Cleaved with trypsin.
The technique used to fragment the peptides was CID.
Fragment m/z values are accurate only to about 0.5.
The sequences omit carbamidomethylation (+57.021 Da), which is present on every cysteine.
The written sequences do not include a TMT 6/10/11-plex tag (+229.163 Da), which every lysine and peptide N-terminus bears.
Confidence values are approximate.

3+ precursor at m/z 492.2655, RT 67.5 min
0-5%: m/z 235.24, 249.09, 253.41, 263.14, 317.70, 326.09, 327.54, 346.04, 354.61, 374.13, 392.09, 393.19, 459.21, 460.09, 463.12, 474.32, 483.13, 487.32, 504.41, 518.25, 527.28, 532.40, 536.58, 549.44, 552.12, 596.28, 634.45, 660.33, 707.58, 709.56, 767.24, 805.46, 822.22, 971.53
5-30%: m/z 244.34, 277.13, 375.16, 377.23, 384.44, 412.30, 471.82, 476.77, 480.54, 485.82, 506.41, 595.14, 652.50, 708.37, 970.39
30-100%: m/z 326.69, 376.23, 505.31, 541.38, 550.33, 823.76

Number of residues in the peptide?
8 residues in total.

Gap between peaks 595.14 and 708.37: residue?
Delta = 113.23; match: leucine or isoleucine (L/I) (residue mass 113.08).

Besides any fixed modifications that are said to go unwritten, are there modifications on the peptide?
No, none.

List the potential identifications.
- YSDLDFEK 99%

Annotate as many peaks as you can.
y3++ 326.69 | b4++ 354.61 | y1 376.23 | y1 M+1 377.23 | y4++ 384.44 | b5++ 412.30 | b6-H2O++ 476.77 | b6++ 485.82 | y2-H2O 487.32 | y2 505.31 | y2 M+1 506.41 | b7-H2O++ or y7++ 541.38 | b7++ 550.33 | b3 595.14 | b3 M+1 596.28 | y3 652.50 | b4 708.37 | b4 M+1 709.56 | b5-H2O 805.46 | b6 970.39 | b6 M+1 971.53

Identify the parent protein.
Adhesion G protein-coupled receptor B2 (ADGRB2, O60241, Homo sapiens), residues 1466 to 1473; the same sequence is also encoded elsewhere (other genes: 4).

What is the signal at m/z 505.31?
For m/z 505.31, the assignment is y2: the last 2 residues (EK), charge 1+.

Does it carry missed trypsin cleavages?
Count: 0.